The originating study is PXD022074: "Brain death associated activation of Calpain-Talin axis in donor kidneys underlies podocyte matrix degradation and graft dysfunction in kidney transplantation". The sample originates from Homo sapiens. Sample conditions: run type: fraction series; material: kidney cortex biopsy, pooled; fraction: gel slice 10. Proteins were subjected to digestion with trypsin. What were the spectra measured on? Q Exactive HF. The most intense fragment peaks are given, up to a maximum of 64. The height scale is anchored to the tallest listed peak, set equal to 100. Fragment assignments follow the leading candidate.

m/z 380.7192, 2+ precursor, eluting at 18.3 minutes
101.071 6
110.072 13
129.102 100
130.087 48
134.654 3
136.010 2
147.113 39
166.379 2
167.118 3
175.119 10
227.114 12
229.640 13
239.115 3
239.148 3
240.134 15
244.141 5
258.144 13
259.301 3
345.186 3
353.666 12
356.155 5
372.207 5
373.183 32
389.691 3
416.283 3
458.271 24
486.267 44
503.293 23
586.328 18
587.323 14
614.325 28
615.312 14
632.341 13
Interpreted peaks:
- 175.119: y1+ +R
- 503.293: y5+
- 632.341: y6+ +E
- 258.144: b2+ +KE
- 586.328: b6+
- 486.267: y5-NH3+
- 614.325: y6-H2O+
- 615.312: y6-NH3+
- 240.134: b2-H2O+
- 372.207: precursor-NH3++
Assignment: KEAVSAR
Posterior probability: 0.80
Precursor neutral mass: 759.424 Da